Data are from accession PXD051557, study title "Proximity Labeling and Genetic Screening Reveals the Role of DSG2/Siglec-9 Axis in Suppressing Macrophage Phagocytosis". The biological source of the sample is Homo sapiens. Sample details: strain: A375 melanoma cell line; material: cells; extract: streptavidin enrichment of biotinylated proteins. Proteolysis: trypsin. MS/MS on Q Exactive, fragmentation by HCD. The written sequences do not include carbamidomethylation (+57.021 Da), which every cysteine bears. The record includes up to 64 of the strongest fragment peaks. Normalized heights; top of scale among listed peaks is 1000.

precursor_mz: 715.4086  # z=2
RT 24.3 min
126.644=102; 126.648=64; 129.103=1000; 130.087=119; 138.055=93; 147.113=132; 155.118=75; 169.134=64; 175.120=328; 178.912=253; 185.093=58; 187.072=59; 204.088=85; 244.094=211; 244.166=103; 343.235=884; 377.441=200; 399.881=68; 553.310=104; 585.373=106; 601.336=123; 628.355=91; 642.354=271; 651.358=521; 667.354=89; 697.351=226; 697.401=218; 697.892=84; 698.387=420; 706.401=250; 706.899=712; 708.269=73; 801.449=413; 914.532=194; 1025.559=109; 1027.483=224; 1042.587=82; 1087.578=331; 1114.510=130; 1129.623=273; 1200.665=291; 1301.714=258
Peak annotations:
147.11  y1+ +K
343.24  y3+ +PV
585.37  y5+ +NK
801.45  y7+ +SE
914.53  y8+ +L
1042.59  y9+ +Q
1129.62  y10+ +S
1200.67  y11+ +A
1301.71  y12+ +T
651.36  y12++
1087.58  b10+
642.35  b12++ +PV
129.10  y1-H2O+
130.09  y1-NH3+
1025.56  y9-NH3+
698.39  b7-H2O+
706.40  precursor-H2O++
706.90  precursor-NH3++
244.09  internal EN
ID: KTASQLSENKPVK - firm
Mods: none | Elemental formula: C61H108N18O21 | Error: +6.3 ppm | Matched intensity: 69% | Backbone bonds with an ion: 9 of 12 | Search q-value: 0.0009 | Taxon: Homo sapiens | Order not shown by the fragments: S7-E8, N9-K10, P11-V12